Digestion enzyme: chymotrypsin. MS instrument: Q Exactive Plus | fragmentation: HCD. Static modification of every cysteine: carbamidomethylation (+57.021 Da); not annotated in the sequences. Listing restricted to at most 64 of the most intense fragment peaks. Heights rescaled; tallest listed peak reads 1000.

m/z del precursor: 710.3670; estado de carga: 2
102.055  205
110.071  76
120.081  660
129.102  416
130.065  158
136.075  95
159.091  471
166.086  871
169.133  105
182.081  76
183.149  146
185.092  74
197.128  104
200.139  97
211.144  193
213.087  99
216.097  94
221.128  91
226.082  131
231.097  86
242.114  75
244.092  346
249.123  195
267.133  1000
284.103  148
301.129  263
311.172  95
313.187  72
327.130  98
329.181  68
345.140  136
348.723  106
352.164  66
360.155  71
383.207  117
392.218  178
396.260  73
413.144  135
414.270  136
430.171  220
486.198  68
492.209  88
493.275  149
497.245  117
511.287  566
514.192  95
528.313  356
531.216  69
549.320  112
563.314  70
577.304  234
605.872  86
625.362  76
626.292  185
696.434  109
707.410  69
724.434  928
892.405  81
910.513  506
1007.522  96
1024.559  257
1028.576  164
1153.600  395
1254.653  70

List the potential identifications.
KATLNPVWNETF - 0.99

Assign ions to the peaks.
166.086 y1, 267.133 y2, 200.139 b2, 414.270 b4, 528.313 b5, 625.362 b6, 313.187 b6^2+, 724.434 b7, 910.513 b8, 1024.559 b9, 1153.600 b10, 577.304 b10^2+, 1254.653 b11, 249.123 y2-18, 492.209 y4-18, 396.260 b4-18, 511.287 b5-17, 707.410 b7-17, 1007.522 b9-17, 169.133 int PV-28, 197.128 int PV, 213.087 int ET-18, 216.097 int NE-28, 226.082 int NE-18, 231.097 int ET, 244.092 int NE, 301.129 int WN, 311.172 int NPV, 327.130 int NET-18, 329.181 int TLN, 345.140 int NET, 383.207 int PVW, 430.171 int WNE, 531.216 int WNET, 626.292 int PVWNE, 102.055 imm. E, 120.081 imm. F, 159.091 imm. W